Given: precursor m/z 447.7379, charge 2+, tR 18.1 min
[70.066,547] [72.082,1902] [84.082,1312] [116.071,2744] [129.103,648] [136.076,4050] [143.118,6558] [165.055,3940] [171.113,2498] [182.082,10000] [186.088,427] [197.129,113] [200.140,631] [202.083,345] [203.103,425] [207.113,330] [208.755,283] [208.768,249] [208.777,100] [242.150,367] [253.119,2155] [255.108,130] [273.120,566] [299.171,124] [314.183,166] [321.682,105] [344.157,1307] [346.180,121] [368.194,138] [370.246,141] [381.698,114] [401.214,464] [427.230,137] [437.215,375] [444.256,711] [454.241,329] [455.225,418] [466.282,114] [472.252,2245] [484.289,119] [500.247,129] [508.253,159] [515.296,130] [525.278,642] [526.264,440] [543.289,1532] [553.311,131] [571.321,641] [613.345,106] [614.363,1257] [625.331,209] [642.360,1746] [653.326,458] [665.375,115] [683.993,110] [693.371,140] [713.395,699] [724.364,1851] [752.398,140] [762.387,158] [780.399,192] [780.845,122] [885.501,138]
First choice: AVAKNSAAY 0.99
Molecular formula: C39H63N11O13
Theoretical neutral mass: 893.4607 Da
Explained intensity: 68%
Backbone bonds with an ion: 7 of 8
Species: Homo sapiens
Measured neutral mass: 893.461 Da
Fragment matches: y1 at 182.082 | a2 at 143.118 | immonium Y at 136.076 | b2 at 171.113 | y2 at 253.119 | immonium V at 72.082 | y7 at 724.364 | b7 at 642.360 | immonium K-NH3 at 84.082 | internal NSAA at 344.157 | a7 at 614.363 | b8 at 713.395 | b6 at 571.321 | internal AK at 200.140 | internal NSA at 273.120 | internal AKNS at 401.214 | y6 at 653.326 | b3 at 242.150 | internal NS at 202.083 | b7-NH3 at 625.331 | internal AKN at 314.183 | b4 at 370.246 | b6-H2O at 553.311 | internal NSA-H2O at 255.108 | b5 at 484.289 | b5-H2O at 466.282 | b7++ at 321.682

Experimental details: Taxon: Homo sapiens. The sample: material: ovarian tumor tissue; clinical group: high-grade serous ovarian carcinoma; extract: MHC class I immunoprecipitated peptides (W6/32). Protease: none. The instrument used was Q Exactive HF.